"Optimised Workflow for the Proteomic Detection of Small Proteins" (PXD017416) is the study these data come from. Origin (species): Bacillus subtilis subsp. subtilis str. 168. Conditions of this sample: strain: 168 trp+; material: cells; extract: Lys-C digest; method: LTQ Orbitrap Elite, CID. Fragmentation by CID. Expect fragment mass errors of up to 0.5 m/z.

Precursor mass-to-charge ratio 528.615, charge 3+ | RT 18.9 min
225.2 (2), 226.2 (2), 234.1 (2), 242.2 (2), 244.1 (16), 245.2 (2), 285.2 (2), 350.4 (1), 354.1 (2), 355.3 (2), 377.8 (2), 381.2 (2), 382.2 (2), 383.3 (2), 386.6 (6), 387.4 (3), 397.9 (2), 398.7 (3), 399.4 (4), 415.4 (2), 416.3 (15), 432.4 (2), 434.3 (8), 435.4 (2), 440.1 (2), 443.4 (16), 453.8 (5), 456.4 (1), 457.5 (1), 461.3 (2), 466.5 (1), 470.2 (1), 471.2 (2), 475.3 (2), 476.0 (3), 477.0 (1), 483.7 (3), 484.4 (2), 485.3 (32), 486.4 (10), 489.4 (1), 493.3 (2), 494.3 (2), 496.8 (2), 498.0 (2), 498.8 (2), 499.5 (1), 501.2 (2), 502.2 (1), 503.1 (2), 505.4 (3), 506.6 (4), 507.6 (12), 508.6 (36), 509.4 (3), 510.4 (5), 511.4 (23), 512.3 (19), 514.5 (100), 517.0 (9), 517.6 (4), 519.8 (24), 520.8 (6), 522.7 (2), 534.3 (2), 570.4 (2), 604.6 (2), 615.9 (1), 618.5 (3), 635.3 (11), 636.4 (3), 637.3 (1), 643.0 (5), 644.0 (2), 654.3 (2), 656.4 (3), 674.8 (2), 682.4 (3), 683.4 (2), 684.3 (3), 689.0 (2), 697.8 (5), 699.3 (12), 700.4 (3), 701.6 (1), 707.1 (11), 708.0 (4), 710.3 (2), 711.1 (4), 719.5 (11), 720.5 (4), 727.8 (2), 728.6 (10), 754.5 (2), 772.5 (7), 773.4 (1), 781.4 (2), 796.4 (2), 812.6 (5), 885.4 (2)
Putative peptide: K(+43.01)KGNVEIHTNAMAK
How sure: 50%
Alternatives: (+43.01)-KKGNVEIHTNAMAK (prob. 20%); KK(+43.01)GNVEIHTNAMAK (prob. 15%)
The peaks do not settle the modification site.
Protein match: Dihydrolipoyl dehydrogenase (pdhD, P21880)
Neutral mass: 1582.823 Da
Labelled peaks (best match):
| m/z | ion |
|---|---|
| 635.3 | y6 |
| 772.5 | y7 |
| 885.4 | y8 |
| 443.4 | y8^2 |
| 507.6 | y9^2 |
| 643.0 | y12^2 |
| 707.1 | y13^2 |
| 471.2 | b4 |
| 699.3 | b6 |
| 812.6 | b7 |
| 719.5 | b13^2 |
| 682.4 | b6-17 |
| 517.0 | b9-18^2 |
| 636.4 | y6 13C |
| 683.4 | b6-17 13C |
| 700.4 | b6 13C |
| 773.4 | y7 13C |